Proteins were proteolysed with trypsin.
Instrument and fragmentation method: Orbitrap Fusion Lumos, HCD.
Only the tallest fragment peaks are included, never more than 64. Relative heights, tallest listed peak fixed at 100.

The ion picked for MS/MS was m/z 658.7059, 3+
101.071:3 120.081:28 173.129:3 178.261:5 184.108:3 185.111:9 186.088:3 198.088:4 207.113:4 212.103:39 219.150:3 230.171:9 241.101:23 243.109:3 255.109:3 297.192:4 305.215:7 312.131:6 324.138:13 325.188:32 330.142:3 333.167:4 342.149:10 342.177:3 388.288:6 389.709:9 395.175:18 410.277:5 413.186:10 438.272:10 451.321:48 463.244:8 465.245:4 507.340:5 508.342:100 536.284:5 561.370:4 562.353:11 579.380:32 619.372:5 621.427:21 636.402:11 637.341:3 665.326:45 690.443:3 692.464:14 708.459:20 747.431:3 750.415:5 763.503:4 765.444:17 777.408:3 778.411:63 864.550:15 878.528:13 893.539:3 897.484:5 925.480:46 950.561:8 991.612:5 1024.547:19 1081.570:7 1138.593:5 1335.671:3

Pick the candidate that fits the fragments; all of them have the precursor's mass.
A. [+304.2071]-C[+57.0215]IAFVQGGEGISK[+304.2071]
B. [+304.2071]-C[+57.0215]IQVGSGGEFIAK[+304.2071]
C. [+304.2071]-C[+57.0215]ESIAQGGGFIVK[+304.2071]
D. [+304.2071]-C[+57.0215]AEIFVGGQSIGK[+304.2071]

Choice D ([+304.2071]-C[+57.0215]AEIFVGGQSIGK[+304.2071]).

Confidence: 0.99
Fragment ions: 101.071 -> imm Q, 120.081 -> imm F, 186.088 -> GQ internal, 243.109 -> GGQ internal, 305.215 -> whole tag, 330.142 -> GGQS internal, 342.177 -> VGGQ internal, 438.272 -> y6-H2O++, 451.321 -> y1, 465.245 -> b1, 508.342 -> y2, 536.284 -> b2, 621.427 -> y3, 665.326 -> b3, 690.443 -> y4-H2O, 708.459 -> y4, 750.415 -> a4, 778.411 -> b4, 893.539 -> y6, 897.484 -> a5, 925.480 -> b5, 950.561 -> y7, 1024.547 -> b6, 1081.570 -> b7, 1138.593 -> b8, 1335.671 -> b10-H2O